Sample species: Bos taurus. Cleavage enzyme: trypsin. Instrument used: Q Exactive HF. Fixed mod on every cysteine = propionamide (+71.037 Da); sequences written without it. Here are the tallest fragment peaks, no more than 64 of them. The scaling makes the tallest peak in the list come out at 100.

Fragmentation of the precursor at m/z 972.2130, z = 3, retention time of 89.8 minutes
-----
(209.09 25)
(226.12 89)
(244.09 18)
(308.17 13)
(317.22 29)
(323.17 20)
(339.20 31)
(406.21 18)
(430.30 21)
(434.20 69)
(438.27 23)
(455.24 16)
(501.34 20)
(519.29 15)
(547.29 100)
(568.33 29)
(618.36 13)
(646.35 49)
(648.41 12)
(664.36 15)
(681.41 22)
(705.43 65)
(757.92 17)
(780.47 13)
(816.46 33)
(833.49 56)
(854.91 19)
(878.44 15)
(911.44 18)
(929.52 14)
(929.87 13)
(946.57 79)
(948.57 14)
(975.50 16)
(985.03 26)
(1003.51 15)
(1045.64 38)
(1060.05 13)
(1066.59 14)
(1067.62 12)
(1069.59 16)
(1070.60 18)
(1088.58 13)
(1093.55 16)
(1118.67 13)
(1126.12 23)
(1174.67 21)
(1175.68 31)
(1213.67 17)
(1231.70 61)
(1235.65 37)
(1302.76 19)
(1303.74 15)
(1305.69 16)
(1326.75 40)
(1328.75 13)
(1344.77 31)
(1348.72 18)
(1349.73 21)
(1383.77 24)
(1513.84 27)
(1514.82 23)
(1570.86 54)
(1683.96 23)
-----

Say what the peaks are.
y3: 317.22
y4: 430.30
y5: 501.34
y6: 648.41
y7: 705.43
y8: 833.49
y9: 946.57
y10: 1045.64
y11: 1174.67
y13: 1302.76
y15: 1513.84
y16: 1570.86
y17: 1683.96
y21²⁺: 1069.59
y22²⁺: 1126.12
y23²⁺: 1175.68
b6: 664.36
b11: 1231.70
b12: 1344.77
b19²⁺: 985.03
b2-H2O: 209.09
b4-H2O: 434.20
b5-H2O: 547.29
b6-H2O: 646.35
b8-H2O: 816.46
b10-H2O: 1066.59
b11-H2O: 1213.67
b12-H2O: 1326.75
b13-H2O: 1383.77
PQ internal: 226.12
GLH internal: 308.17
PPQ internal: 323.17
PQL internal: 339.20
PQLV internal: 438.27
GLHF internal: 455.24

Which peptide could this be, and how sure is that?
EPPQLVLGLHFLGPNAGEVIQGFALGIK
Probability: 99%

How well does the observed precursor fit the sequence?
The m/z calculates to 972.2112, so the error is +1.9 ppm.